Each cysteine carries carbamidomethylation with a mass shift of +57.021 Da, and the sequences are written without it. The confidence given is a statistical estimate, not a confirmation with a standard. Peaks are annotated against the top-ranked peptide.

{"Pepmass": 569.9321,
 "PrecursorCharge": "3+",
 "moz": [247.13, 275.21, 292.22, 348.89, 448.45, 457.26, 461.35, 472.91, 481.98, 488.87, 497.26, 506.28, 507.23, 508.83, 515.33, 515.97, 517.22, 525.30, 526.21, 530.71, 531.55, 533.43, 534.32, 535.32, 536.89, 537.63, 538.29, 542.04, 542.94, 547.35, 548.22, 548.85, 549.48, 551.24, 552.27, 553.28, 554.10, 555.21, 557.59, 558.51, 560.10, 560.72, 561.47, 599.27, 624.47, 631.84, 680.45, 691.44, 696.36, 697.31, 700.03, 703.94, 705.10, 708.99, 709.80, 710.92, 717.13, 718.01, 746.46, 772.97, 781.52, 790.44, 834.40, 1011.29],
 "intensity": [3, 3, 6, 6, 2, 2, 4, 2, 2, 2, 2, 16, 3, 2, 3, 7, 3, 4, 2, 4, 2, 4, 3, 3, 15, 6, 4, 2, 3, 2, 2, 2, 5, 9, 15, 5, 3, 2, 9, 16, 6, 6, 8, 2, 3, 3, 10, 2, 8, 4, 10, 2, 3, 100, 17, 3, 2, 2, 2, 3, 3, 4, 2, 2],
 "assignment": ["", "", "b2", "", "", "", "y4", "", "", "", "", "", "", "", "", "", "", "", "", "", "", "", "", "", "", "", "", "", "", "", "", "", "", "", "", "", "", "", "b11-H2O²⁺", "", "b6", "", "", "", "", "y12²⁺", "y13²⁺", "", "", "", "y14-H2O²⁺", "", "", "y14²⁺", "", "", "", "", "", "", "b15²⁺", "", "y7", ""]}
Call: YKGPGGGEQEEDGEKK
Conf.: high, 99%
Other candidates: -
Chemical formula: C71H110N20O29 | Calculated mass: 1706.7748 Da | Error: -0.2 ppm | Intensity explained: 38% | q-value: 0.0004 | Measured neutral mass: 1706.774 Da

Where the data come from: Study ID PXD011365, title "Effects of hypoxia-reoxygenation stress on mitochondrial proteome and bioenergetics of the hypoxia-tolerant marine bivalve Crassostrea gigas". Species: Magallana gigas. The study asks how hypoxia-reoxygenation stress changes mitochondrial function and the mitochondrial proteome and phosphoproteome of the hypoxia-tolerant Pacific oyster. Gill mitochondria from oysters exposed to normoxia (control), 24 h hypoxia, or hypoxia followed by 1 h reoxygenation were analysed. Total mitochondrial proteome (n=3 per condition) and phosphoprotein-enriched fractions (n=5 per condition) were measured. Experimental condition: material: gill mitochondria; extract: phosphoprotein-enriched mitochondrial proteins. The digestion used trypsin. The fragment scans are low resolution (about ±0.5 m/z).